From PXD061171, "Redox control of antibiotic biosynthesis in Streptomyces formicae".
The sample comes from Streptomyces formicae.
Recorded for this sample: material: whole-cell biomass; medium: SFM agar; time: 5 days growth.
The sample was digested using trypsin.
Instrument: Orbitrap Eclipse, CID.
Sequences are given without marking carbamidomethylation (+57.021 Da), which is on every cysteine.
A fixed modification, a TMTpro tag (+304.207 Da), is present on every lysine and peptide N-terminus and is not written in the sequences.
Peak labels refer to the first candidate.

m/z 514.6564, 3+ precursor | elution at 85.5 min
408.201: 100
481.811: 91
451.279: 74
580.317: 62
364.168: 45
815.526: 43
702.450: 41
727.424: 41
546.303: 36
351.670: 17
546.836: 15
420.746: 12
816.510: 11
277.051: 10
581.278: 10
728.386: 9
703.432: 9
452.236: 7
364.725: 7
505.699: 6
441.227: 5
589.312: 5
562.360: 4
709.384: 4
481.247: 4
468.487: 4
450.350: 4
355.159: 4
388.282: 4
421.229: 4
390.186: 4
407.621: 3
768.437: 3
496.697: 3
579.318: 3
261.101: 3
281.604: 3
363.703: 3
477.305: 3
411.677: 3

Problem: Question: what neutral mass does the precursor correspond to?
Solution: Mass (neutral) 1540.947 Da, computed as (m/z − 1.00728) × 3.

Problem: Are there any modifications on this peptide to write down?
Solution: No.

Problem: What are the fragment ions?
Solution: 420.75 -> y4++ | 477.31 -> y5++ | 562.36 -> y7++ | 702.45 -> b4 | 727.42 -> y3 | 815.53 -> b5

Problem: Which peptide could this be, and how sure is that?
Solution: {"NVALIFEK": 0.99}

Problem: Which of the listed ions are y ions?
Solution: y3, y4, y5 and y7.

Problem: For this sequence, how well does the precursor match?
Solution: A theoretical m/z of 514.6564 puts the error at 0.0 ppm.

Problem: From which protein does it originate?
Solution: Ornithine carbamoyltransferase (KY5_6118, A0A291QHZ9), residues 48 to 55.

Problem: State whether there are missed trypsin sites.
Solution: Zero missed sites.